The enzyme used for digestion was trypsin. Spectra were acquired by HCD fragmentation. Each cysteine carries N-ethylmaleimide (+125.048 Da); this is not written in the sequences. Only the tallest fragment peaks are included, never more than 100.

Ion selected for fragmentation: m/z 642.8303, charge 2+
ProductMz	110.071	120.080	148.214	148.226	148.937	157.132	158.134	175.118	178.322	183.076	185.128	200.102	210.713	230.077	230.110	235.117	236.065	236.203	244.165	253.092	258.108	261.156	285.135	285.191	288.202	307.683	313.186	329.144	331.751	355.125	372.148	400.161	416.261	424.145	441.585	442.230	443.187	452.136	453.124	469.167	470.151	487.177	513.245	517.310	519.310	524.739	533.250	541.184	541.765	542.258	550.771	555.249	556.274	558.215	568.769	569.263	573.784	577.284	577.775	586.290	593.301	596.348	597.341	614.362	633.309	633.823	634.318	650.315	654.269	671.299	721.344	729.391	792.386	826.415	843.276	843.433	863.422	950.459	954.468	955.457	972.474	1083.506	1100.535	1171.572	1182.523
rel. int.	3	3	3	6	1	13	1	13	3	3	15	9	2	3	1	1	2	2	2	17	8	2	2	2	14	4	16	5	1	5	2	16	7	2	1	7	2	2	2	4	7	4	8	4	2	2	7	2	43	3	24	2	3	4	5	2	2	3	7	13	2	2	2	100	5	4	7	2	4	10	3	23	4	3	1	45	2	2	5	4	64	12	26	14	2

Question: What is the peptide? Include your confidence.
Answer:
- IAQENDPTQLR (99%)

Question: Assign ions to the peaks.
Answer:
157.132 a2
158.134 a2 iso1
175.118 y1
185.128 b2
200.102 int(AQ)
230.077 int(ND)
258.108 int(QE)
285.191 a3
288.202 y2
307.683 y5++
313.186 b3
329.144 int(AQE)
416.261 y3
442.230 b4
443.187 int(AQEN)
487.177 int(QEND)
517.310 y4
541.765 y9-H2O++
542.258 y9-NH3++
550.771 y9++
556.274 b5
577.284 y10-H2O++
577.775 y10-NH3++
586.290 y10++
596.348 y5-H2O
597.341 y5-NH3
614.362 y5
633.823 p-H2O++
634.318 p-NH3++
654.269 b6-NH3
671.299 b6
729.391 y6
843.433 y7
954.468 y8-H2O
955.457 y8-NH3
972.474 y8
1083.506 y9-NH3
1100.535 y9
1171.572 y10

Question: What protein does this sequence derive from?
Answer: RHTO0S04e05754g1_1 (RHTO0S_04e05754g, A0A061API3, Rhodotorula toruloides), residues 694 to 704; number of other genes with the same peptide: 1.

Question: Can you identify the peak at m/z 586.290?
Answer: m/z 586.290 corresponds to y10++, i.e. the last 10 residues (AQENDPTQLR), charge 2+.

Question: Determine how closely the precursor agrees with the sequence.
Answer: The calculated m/z comes out at 642.8308, for an error of -0.7 ppm.